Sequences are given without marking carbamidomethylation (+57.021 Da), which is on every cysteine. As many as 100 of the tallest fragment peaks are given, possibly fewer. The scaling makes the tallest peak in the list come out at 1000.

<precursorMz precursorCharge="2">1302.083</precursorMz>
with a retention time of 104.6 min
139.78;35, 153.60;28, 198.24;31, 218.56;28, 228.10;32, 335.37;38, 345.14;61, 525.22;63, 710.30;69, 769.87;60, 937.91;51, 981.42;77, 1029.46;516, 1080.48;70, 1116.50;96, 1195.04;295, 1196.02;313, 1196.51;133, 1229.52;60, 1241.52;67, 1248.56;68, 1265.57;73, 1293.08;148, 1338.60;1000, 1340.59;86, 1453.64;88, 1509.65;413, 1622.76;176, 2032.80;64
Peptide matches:
1. VDSAATSGYEIGNPPDYRGQSCMK, 0.90
Mods: only the fixed ones
Explained intensity: 73%
Bonds covered: 9 of 23
Source protein: Low molecular weight phosphotyrosine protein phosphatase (ACP1, P24666)
Location: 42-65
Taxon: Homo sapiens
Annotation: y4 525.22, y6 +GQ 710.30, y8 +YR 1029.46, y10 +PD 1241.52, y11 +P 1338.60, y13 +GN 1509.65, y14 +I 1622.76, y19 2+ 1080.48, y22 2+ +SAA 1195.04, b10 981.42, b13 +IGN 1265.57, b13-NH3 1248.56, precursor-H2O 2+ 1293.08, internal-DSAA 345.14

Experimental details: Species of origin: Homo sapiens. Conditions of this sample: strain: HEK293T; material: cells; method: Q Exactive, data-dependent MS/MS. The sample was digested using trypsin. Fragmentation by HCD.